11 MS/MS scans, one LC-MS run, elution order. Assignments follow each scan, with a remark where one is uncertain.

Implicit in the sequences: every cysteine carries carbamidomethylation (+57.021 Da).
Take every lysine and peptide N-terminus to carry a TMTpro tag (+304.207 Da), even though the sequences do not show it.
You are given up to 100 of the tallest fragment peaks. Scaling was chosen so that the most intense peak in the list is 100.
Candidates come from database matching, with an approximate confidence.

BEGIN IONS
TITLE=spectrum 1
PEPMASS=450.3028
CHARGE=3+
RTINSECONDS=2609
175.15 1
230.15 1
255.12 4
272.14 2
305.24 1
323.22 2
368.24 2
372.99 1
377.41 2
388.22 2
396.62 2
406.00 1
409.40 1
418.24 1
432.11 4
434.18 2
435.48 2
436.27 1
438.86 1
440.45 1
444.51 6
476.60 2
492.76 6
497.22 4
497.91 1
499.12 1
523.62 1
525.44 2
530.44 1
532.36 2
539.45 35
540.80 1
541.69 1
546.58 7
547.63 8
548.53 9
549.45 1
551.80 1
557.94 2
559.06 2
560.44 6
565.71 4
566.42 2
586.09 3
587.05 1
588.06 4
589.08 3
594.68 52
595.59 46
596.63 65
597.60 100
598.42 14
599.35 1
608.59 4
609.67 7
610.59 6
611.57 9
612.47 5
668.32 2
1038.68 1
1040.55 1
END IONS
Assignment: LGAVKPR [uncertain]; alternatively LGAVPKR [outside chance]
Two adjacent residues could be the other way round.
Ion assignments (first sequence): b5++ (539.45), b3 (546.58), precursor-H2O+++ (444.51), y2-NH3 (255.12), b6++ (588.06), y2 (272.14)

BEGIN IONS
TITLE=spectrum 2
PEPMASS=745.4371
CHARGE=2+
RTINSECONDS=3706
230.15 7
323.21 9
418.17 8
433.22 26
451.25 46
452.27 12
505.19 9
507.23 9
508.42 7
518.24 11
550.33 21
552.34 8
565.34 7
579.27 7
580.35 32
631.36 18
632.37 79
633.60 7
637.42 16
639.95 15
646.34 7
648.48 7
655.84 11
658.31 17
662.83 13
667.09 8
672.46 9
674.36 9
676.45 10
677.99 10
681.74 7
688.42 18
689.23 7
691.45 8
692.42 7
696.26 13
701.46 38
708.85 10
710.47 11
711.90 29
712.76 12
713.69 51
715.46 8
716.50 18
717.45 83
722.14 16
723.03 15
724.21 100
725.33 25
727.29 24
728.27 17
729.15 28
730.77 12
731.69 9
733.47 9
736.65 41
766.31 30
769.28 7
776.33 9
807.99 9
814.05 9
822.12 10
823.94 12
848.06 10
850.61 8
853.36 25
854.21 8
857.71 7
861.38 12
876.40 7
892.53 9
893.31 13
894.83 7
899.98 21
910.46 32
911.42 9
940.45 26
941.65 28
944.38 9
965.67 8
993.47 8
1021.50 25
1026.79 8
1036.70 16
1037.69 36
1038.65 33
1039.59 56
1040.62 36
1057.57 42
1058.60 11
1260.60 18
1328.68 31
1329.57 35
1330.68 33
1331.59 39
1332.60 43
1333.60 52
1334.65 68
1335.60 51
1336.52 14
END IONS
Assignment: QFWSSVK [secure]
Ion assignments: y4 (724.21), b6 (1039.59), y1 (451.25), y6 (1057.57), precursor-H2O++ (736.65), b6 13C (1040.62), y5 (910.46), b2 (580.35), b3 (766.31), b5 (940.45), b1 (433.22), b6-H2O (1021.50), b4 (853.36), y4 13C (725.33), y2 (550.33), y3 (637.42), y1 13C (452.27), y6 13C (1058.60), y5 13C (911.42), b4 13C (854.21), a2 (552.34)

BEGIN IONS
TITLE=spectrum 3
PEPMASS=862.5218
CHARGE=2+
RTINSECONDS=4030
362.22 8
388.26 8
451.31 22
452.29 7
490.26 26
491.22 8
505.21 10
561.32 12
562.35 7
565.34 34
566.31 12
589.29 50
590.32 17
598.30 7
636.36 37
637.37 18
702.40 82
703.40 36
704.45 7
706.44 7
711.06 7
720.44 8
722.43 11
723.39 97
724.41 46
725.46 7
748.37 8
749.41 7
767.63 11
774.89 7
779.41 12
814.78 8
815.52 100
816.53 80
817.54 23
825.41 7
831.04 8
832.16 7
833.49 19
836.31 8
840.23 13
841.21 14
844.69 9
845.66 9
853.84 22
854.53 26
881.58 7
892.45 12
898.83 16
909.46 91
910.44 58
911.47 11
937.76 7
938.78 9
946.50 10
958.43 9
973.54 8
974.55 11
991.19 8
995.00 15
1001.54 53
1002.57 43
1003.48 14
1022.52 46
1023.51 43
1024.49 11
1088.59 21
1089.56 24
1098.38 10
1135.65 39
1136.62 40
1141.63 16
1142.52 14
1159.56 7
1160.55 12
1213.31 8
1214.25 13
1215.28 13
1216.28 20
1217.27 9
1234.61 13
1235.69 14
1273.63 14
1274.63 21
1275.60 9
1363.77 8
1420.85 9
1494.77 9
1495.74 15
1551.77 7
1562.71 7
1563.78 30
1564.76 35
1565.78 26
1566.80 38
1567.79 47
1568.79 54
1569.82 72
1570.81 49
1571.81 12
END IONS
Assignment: GQVLLWSANK [secure]
Ion assignments: b5 (815.52), y4 (723.39), y5 (909.46), b4 (702.40), y5 13C (910.44), b6 (1001.54), b3 (589.29), y4 13C (724.41), y6 (1022.52), y7 (1135.65), y3 (636.36), b4 13C (703.40), y2 (565.34), b2 (490.26), y1 (451.31), b7 (1088.59), y3 13C (637.37), b3 13C (590.32), b8-H2O (1141.63), b9 (1273.63), b8-H2O 13C (1142.52), y8 (1234.61), y2 13C (566.31), a3 (561.32), y5-NH3 (892.45), a6 (973.54), b1 (362.22), b2 13C (491.22), y4-NH3 (706.44), y1 13C (452.29), b8 (1159.56)

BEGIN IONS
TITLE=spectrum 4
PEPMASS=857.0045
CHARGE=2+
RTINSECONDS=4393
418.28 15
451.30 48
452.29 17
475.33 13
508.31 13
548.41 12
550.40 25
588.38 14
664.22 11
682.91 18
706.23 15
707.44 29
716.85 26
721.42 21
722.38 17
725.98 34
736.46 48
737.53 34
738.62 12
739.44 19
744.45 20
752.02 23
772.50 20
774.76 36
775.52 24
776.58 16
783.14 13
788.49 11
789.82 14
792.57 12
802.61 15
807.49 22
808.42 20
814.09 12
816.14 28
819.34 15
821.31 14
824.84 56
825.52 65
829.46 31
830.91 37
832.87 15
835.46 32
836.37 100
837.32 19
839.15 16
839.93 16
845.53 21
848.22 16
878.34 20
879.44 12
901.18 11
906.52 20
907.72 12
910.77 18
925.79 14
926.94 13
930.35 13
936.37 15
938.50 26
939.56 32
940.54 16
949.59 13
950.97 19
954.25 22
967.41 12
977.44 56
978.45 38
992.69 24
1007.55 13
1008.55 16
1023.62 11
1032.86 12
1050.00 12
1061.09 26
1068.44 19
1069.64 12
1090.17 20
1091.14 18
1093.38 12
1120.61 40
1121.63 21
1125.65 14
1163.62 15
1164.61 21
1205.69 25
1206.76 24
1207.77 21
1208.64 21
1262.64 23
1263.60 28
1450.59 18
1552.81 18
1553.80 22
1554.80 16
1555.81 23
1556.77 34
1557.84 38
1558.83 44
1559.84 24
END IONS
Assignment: SQWTAVWVK [probable]
Ion assignments: b6 (977.44), y3 (736.46), y1 (451.30), b6 13C (978.45), y4 (835.46), y2 (550.40), b8 (1262.64), b4 (807.49), y5 (906.52), b5 (878.34), y1 13C (452.29), precursor-H2O++ (848.22), b7 (1163.62), y4++ (418.28), b3 (706.23), y6 (1007.55), y5 13C (907.72), b5 13C (879.44)

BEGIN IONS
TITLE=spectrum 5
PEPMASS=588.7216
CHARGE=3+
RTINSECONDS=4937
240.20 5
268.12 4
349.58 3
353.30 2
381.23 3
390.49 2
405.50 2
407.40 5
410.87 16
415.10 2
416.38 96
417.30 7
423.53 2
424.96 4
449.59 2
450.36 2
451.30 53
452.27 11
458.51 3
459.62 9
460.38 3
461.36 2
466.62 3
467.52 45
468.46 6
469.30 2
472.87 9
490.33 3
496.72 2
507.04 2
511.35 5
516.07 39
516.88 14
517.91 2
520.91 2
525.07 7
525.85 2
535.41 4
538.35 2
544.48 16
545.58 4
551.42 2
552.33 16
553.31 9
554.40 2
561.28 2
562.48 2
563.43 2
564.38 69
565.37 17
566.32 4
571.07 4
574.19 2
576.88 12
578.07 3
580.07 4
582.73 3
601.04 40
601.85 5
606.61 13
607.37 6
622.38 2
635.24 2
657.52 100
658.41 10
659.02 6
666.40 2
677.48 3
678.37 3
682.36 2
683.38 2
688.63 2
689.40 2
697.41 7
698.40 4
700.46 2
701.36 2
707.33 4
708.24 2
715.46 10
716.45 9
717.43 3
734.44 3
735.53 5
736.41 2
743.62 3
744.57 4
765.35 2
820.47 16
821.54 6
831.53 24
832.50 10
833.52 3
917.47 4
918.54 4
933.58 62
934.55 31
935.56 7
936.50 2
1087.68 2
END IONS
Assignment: TTSLILPGIIK [secure]
Ion assignments: b10++ (657.52), y5++ (416.38), y2 (564.38), b6 (933.58), y1 (451.30), b6++ (467.52), b9++ (601.04), b7++ (516.07), b6 13C (934.55), y5 (831.53), y2 13C (565.37), b8++ (544.48), b5++ (410.87), b5 (820.47), y1 13C (452.27), y5 13C (832.50), y6++ (472.87), b5 13C (821.54), b4 (707.33), y3 (677.48), y4 (734.44), b8 (1087.68), b4 13C (708.24)

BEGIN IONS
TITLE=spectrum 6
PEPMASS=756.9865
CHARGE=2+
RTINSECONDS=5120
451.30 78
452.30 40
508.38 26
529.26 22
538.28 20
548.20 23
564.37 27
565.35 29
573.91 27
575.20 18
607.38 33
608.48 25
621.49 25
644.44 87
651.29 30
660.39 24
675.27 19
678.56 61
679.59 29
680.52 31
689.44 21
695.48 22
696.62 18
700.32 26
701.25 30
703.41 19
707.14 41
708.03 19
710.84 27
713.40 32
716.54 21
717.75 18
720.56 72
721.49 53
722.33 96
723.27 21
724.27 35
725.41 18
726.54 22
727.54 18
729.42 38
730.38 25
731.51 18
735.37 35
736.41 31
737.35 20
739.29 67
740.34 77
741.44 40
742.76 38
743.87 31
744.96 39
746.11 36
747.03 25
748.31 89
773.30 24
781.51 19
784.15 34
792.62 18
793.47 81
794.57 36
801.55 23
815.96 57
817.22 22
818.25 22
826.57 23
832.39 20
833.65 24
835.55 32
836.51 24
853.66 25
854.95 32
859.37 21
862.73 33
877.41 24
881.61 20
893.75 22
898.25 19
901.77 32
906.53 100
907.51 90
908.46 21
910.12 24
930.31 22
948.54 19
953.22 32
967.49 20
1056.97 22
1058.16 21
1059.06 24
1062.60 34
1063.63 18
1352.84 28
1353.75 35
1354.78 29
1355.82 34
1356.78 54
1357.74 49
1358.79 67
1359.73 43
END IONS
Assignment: FLIDIGVK [secure]
Ion assignments: b5 (906.53), precursor-H2O++ (748.31), b4 (793.47), y1 (451.30), y4 (720.56), b3 (678.56), b4 13C (794.57), b7 (1062.60), y3 (607.38), y5 (835.55), b3 13C (679.59), b2 (565.35), b3-H2O (660.39), y6 (948.54), b7 13C (1063.63)

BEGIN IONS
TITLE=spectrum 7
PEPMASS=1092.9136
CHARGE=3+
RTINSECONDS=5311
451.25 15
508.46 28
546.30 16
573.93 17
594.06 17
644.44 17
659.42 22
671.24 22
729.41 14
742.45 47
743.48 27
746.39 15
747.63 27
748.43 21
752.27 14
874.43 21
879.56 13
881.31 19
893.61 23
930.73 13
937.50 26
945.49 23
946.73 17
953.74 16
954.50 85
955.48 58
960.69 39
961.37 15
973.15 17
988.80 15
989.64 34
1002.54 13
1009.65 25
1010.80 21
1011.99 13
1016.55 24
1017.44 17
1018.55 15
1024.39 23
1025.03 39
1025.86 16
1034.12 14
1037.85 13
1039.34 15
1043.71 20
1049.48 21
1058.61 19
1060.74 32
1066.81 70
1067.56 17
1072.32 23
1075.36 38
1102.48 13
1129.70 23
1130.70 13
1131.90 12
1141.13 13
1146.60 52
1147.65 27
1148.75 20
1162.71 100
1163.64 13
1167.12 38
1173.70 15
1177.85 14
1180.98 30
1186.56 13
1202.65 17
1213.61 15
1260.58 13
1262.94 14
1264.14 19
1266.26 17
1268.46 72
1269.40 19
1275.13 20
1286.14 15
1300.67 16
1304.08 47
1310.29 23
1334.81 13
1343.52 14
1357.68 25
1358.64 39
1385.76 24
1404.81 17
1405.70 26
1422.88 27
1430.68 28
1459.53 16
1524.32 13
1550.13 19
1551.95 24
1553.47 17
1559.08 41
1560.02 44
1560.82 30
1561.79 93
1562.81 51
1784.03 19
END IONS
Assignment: LGALSGAAALGFASYGAHGAQFPDAYGK [secure]
Ion assignments: y6 (954.50), b24++ (1268.46), y6 13C (955.48), b25++ (1304.08), y4 (742.45), b20++ (1025.03), b18++ (960.69), y27++ (1430.68), y2 (508.46), y4 13C (743.48), y10 (1357.68), b9 (1016.55), y14++ (893.61), b10 (1129.70), b8 (945.49), b4 (659.42), y3 (671.24), b7 (874.43), b9 13C (1017.44), y23++ (1266.26), b13 (1404.81), y9 (1300.67), b3 (546.30), b5 or b14++ (746.39), y1 (451.25), b10 13C (1130.70), b11 (1186.56)

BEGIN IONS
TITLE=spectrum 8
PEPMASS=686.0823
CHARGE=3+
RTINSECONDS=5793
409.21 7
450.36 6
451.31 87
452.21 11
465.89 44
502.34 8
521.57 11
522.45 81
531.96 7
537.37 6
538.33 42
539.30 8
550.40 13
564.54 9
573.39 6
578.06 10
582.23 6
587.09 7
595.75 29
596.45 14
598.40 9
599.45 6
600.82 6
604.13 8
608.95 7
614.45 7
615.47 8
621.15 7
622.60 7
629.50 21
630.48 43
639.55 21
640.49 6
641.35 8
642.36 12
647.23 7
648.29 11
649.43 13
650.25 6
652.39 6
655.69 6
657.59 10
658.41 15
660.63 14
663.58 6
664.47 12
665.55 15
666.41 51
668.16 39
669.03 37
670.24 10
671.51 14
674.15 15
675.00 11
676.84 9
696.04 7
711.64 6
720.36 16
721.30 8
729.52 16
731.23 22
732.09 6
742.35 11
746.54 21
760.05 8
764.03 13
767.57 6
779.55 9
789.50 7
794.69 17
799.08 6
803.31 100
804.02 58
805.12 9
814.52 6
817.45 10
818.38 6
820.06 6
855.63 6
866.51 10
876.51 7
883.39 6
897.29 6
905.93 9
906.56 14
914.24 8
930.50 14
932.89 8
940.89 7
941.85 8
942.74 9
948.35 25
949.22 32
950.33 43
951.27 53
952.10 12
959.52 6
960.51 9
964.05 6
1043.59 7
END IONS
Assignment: GNLEVLLFSIQSK [probable]
Ion assignments: b12++ (803.31), y1 (451.31), b7++ (522.45), y3 (666.41), b6++ (465.89), b9-H2O++ (630.48), y2 (538.33), b9++ (639.55), b6 (930.50), y3-NH3 (649.43), y1 13C (452.21), y5 (866.51), b5 (817.45), y4 (779.55), y2 13C (539.30), b7 (1043.59), b5 13C (818.38), y3-NH3 13C (650.25)

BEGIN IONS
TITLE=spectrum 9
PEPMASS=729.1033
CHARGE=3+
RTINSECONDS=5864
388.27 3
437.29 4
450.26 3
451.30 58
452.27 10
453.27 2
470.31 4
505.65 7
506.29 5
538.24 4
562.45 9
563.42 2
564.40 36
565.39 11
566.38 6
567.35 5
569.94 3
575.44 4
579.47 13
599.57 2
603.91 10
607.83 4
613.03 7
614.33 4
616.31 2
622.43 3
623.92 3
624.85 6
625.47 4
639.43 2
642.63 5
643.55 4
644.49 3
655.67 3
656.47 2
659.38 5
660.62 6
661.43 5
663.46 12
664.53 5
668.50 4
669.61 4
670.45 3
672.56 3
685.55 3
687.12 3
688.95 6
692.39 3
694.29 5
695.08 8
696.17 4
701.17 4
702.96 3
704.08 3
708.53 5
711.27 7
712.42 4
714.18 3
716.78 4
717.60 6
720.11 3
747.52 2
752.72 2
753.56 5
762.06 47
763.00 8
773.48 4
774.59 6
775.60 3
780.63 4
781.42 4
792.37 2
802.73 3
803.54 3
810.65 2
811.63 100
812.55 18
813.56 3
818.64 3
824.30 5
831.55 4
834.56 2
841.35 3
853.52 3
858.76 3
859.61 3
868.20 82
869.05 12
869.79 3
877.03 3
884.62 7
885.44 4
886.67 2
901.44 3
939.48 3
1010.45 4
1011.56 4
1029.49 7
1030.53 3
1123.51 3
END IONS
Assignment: FDPQFALTNIAVLK [secure]
Ion assignments: b12++ (811.63), b13++ (868.20), y1 (451.30), b11++ (762.06), y2 (564.40), y8-H2O++ (579.47), y3 (663.46), y2 13C (565.39), b8-H2O++ (603.91), b7++ (562.45), b6 (1010.45), b5 (939.48), b7 (1123.51), b4 (792.37)

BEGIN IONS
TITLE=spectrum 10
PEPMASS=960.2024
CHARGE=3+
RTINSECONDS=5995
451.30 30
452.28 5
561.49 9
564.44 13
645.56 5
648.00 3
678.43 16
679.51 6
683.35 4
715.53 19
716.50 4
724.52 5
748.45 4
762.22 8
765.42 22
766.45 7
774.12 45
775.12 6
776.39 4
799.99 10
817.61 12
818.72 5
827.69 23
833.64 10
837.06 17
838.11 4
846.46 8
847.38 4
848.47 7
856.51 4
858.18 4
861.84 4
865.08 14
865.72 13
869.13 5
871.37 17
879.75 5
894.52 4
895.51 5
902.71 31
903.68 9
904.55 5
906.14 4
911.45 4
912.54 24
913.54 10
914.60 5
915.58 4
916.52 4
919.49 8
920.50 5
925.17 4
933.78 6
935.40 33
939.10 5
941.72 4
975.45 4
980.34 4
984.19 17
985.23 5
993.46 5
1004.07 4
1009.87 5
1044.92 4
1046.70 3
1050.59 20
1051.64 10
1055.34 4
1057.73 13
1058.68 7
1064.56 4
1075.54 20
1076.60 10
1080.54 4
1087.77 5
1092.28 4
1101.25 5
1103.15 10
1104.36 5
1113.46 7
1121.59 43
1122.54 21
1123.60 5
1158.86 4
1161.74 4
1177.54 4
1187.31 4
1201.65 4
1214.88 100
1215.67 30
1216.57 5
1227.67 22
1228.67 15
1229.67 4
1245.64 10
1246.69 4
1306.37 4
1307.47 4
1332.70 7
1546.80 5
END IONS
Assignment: LTESLAMAPASAVSGLYFSNLK [secure]
Ion assignments: b21++ (1214.88), b13++ (774.12), b8 (1121.59), b16++ (902.71), y1 (451.30), y5 (912.54), y4 (765.42), y8-H2O (1227.67), b8 13C (1122.54), b7 (1050.59), y6 (1075.54), b12-H2O++ (715.53), b17++ (984.19), b15-H2O++ (837.06), y3 (678.43), b18++ (1057.73), y2 (564.44), b14++ (817.61), y5 13C (913.54), y6 13C (1076.60), y8 (1245.64), b7 13C (1051.64), b8++ (561.49), b6 (919.49), y9 (1332.70), y4 13C (766.45), b5 (848.47), y3 13C (679.51), y1 13C (452.28), b6 13C (920.50), b13 (1546.80), y5-NH3 (895.51), y4-NH3 (748.45), y8 13C (1246.69), y5-H2O (894.52)

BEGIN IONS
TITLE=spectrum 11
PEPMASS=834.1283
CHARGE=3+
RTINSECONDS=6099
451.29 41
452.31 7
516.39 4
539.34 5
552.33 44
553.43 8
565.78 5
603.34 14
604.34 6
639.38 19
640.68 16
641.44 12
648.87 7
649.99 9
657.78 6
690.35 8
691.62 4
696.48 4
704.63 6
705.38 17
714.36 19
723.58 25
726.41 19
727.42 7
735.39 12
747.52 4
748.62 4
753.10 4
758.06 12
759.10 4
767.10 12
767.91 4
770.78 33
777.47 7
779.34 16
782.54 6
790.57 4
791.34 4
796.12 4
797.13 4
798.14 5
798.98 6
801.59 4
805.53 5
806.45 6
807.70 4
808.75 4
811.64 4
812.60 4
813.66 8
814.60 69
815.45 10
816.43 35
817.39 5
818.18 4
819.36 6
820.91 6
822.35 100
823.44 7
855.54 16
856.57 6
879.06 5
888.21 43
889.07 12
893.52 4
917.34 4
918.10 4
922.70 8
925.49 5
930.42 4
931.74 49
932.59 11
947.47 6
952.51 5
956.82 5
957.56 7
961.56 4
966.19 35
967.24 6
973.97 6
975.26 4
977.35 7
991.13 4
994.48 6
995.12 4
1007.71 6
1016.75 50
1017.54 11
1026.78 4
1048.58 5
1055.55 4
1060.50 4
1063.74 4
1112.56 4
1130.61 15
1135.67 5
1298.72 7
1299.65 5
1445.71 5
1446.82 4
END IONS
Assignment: LSLESLTSYFSIESSTK [secure]
Ion assignments: b12-H2O++ (814.60), b16-H2O++ (1016.75), b14++ (931.74), y2 (552.33), b13++ (888.21), y1 (451.29), b15-H2O++ (966.19), b5-H2O (816.43), b10++ (723.58), y3 (639.38), b10-H2O++ (714.36), y4 (726.41), y5 (855.54), b11-H2O++ (758.06), b11++ (767.10), b9++ (649.99), b14-H2O++ (922.70), y2 13C (553.43), y11++ (777.47), y1 13C (452.31), y4 13C (727.42), b9 (1298.72), y5 13C (856.57), b6 (947.47), b5-H2O 13C (817.39), b8 (1135.67), b10 (1445.71), b9 13C (1299.65), b7 (1048.58), b10 13C (1446.82), b4 (747.52), y7 (1055.55)

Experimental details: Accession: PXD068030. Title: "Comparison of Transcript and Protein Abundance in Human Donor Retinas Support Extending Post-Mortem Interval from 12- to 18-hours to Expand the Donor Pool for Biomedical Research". Species of origin: Homo sapiens. The sample: material: retina (macular punch inferior to fovea); mixed in multiplex: post-mortem interval 12 h and 18 h, 7 donors; fraction: high pH fraction 35% acetonitrile. The enzyme used for digestion was trypsin. Note that the data were acquired on Orbitrap Eclipse with CID fragmentation. Fragment masses are of low resolution, good to about 0.5 m/z.